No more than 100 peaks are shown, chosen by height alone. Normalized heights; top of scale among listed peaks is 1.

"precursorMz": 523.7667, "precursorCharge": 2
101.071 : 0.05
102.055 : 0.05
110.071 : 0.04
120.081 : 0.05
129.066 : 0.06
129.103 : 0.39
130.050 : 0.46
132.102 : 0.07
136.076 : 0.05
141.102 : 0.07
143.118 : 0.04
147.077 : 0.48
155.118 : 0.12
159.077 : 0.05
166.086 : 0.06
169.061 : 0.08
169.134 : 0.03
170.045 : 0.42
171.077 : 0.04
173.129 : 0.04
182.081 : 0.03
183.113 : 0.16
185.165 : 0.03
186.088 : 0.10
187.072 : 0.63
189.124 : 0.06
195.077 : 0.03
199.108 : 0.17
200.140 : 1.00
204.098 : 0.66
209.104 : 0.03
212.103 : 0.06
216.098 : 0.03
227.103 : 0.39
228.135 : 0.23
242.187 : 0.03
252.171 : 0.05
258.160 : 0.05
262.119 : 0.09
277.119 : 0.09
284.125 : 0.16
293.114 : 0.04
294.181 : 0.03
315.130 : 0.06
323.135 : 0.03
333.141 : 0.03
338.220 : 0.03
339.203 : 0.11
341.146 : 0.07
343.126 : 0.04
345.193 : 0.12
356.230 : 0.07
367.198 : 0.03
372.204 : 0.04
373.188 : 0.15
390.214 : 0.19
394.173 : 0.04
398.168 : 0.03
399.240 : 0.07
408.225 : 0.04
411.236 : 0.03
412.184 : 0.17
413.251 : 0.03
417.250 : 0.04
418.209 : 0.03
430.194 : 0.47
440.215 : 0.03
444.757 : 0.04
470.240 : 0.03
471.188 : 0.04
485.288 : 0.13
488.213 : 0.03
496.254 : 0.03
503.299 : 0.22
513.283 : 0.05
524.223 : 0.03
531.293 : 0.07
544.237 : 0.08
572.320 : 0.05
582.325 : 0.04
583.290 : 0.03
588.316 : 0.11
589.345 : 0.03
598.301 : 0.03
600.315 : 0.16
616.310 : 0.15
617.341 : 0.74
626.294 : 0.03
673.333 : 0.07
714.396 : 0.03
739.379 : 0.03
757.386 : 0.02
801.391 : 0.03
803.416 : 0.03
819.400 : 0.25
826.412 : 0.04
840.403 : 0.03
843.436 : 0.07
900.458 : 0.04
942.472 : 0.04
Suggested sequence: NIKFNPEGQ, high, 99%
Molecular formula: C46H71N13O15
Cleavages seen: 7 of 8
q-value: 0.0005
Source protein: LAMP family protein lmp-1 (lmp-1, Q11117)
Residues: 82-90
Taxon: Caenorhabditis elegans
Precursor neutral mass: 1045.519 Da
Cleavage: one end was not made by the enzyme
Ions assigned: y1 (147.077), y2 (204.098), y3 (333.141), y4 (430.194), y5 (544.237), y7 (819.400), b2 (228.135), b3 (356.230), b4 (503.299), b5 (617.341), b6 (714.396), b7 (843.436), b8 (900.458), y1-18 (129.066), y1-17 (130.050), y2-18 (186.088), y2-17 (187.072), y3-18 (315.130), y4-18 (412.184), y7-18 (801.391), b3-18 (338.220), b3-17 (339.203), b4-18 (485.288), b5-17 (600.315), b7-17 (826.412), a2 (200.140), a5 (589.345), int PE-28 (199.108), int NP (212.103), int PE (227.103), int IK (242.187), int FN (262.119), int PEG (284.125), int NPE-18 (323.135), int NPE (341.146), int KFN (390.214), int NPEG (398.168), int FNPE (488.213), imm. Q (101.071), imm. E (102.055), imm. F (120.081)

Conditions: Source organism: Caenorhabditis elegans. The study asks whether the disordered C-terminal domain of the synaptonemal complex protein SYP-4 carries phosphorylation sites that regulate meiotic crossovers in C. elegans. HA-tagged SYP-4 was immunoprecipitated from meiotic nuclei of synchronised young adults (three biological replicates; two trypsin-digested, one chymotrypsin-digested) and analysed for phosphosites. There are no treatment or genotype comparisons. Experimental condition: strain: syp-4::ha(ie29); gfp::cosa-1(meIs8); genotype: HA-tagged SYP-4, GFP-tagged COSA-1; material: meiotic nuclei from germline; time: young adult (48 hours after L1); medium: peptone-enriched nematode growth medium with E. coli OP50; treatment: bait: anti-HA antibody (SYP-4::HA); extract: anti-HA immunoprecipitation, in-gel digestion. The sample was digested using chymotrypsin.